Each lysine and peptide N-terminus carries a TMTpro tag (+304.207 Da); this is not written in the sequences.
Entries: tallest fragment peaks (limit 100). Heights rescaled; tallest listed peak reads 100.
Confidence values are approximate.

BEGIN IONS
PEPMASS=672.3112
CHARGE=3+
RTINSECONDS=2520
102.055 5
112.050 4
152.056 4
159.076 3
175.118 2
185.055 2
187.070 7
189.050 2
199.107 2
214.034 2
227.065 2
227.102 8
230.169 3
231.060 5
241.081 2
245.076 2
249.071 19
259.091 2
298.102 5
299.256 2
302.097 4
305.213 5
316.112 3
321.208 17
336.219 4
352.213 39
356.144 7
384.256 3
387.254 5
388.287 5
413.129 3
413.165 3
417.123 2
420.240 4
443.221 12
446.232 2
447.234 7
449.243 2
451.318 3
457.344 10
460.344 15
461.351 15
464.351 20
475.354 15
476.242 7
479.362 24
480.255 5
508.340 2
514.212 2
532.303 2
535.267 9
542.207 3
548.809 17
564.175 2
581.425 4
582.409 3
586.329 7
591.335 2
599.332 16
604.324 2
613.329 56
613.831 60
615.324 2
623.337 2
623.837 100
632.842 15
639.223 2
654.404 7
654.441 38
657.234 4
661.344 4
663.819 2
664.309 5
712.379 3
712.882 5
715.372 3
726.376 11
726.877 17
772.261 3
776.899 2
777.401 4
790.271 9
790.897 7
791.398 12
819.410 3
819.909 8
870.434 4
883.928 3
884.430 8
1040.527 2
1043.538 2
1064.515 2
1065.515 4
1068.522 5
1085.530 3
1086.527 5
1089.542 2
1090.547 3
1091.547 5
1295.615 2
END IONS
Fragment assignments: imm(E) (102.055), y2-H2O (231.060), y2 (249.071), cleaved tag (305.213), y4-H2O (417.123), b1 (420.240), b2 (535.267), b4++ (548.809), y5 (564.175), b5-H2O++ (604.324), b5++ (613.329), b5++ isotope (613.831), b3 (664.309), b7++ (726.376), b7++ isotope (726.877), y7-H2O (772.261), y7 (790.271), b8++ (790.897), b8++ isotope (791.398), b9++ (819.410), b10++ (883.928)
Candidate: DDEKEPEEGEDD, 99%
Mods: only the fixed ones; Monoisotopic mass: 2013.9148 Da; Precursor error: -1.5 ppm; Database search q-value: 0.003; Termini: one end was not made by the enzyme

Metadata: Sample conditions: fraction: 1. Proteins were digested with trypsin. The spectra were recorded with HCD fragmentation.